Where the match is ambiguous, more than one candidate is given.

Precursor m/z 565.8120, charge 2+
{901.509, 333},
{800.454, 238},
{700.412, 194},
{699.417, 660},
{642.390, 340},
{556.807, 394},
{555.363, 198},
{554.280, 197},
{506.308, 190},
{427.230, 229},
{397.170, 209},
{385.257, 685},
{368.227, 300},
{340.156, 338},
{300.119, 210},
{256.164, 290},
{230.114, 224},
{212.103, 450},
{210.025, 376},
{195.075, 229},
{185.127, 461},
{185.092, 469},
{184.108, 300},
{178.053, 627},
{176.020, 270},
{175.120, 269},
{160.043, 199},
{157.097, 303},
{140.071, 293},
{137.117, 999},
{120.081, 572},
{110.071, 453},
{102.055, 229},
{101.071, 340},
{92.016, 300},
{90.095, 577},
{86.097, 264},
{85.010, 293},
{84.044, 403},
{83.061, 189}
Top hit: QTTTGSAVPIR - firm, 99%
Mods: none
Formula: C47H83N15O17
Theoretical neutral mass: 1129.6091 Da
Precursor error: +0.3 ppm
Bonds covered: 6 of 10
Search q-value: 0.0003
Organism: Homo sapiens
Explained peaks:
y3 385.257
y7 699.417
b2-H2O 212.103
imm. Q-NH3 84.044
parent-H2O 2+ 556.807
a1 101.071
y6 642.390
y9 901.509
y3-NH3 368.227
y1 175.120
imm. L/I 86.097
b2 230.114
y5 555.363

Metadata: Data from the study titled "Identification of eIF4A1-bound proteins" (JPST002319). The biological material was derived from Homo sapiens. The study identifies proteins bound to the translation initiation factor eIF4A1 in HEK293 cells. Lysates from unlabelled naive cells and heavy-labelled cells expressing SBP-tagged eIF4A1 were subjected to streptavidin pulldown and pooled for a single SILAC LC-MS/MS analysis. Sample conditions: strain: HEK293; material: cells; extract: streptavidin pulldown; silac mix: light naive cells vs heavy SBP-tagged eIF4A1-expressing cells. The enzyme used for digestion was trypsin. MS instrument: Q Exactive.